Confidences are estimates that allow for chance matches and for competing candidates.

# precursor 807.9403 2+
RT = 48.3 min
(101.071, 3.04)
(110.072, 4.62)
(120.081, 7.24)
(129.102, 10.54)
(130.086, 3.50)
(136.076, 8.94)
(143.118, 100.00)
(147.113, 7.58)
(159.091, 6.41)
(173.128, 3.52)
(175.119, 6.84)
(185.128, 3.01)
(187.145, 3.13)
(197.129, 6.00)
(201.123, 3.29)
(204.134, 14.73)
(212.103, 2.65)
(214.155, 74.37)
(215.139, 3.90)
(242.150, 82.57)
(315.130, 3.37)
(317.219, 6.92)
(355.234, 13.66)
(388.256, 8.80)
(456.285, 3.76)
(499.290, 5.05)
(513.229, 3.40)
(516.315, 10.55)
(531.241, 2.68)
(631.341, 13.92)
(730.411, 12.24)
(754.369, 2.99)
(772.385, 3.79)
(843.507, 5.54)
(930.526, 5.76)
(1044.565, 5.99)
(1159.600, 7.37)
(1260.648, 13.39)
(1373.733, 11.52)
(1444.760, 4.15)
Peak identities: {"Imm-Q": 101.071, "y1-H2O": 129.102, "y1-NH3": 130.086, "a1": 143.118, "y1": 147.113, "SI-CO internal": 173.128, "AL internal": 185.128, "LT-CO internal": 187.145, "LT-H2O internal": 197.129, "SI internal": 201.123, "y2": 204.134, "a2": 214.155, "LT internal": 215.139, "b2": 242.150, "DQA internal": 315.130, "y3": 317.219, "b3": 355.234, "y4": 388.256, "b4": 456.285, "y5-NH3": 499.290, "y5": 516.315, "y6": 631.341, "y7": 730.411, "b7-H2O": 754.369, "b7": 772.385, "y9": 930.526, "y10": 1044.565, "y11": 1159.600, "y12": 1260.648, "y13": 1373.733, "y14": 1444.760}
Leading candidate: (cam)-IALTDNSIVDQALGK
Match confidence: 0.85
Other contenders: nothing close
Modifications: carbamidomethylation on the N-terminus
Elemental formula: C69H119N19O25
Calculated mass: 1613.8625 Da
Precursor mass error: +2.2 ppm
Explained intensity: 90%
Bond coverage: 14 of 14
Measured neutral mass: 1613.866 Da

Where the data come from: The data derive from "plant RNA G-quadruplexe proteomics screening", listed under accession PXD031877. In terms of species, the sample is from Arabidopsis thaliana. Conditions of this sample: material: 7-day-old seedling lysate. Enzyme used for proteolysis: trypsin. What were the spectra measured on? Q Exactive HF-X.